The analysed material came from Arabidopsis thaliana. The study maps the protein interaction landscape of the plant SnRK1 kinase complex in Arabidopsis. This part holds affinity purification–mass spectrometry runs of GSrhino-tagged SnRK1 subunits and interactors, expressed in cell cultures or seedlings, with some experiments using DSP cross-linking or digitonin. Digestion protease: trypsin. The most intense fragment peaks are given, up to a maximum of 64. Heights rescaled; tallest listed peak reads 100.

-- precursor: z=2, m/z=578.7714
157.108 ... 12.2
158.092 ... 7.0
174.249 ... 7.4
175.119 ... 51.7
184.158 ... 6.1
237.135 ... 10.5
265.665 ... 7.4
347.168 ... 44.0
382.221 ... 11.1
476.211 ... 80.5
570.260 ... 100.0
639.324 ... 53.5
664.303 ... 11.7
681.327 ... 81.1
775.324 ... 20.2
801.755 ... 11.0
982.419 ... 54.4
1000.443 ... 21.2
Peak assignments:
175.119,y1+
347.168,y3+
476.211,y4+
775.324,y7+
1000.443,y9+
382.221,b3+
681.327,b6+
982.419,b9+
157.108,y1-H2O+
158.092,y1-NH3+
237.135,b2-NH3+
664.303,b6-NH3+
570.260,precursor-NH3++
Best candidate: RPQPSDEGDR (0.99)
Formula: C45H73N17O19
Precursor mass error: +1.2 ppm
Bonds covered: 5 of 9
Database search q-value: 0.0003
Neutral mass: 1155.528 Da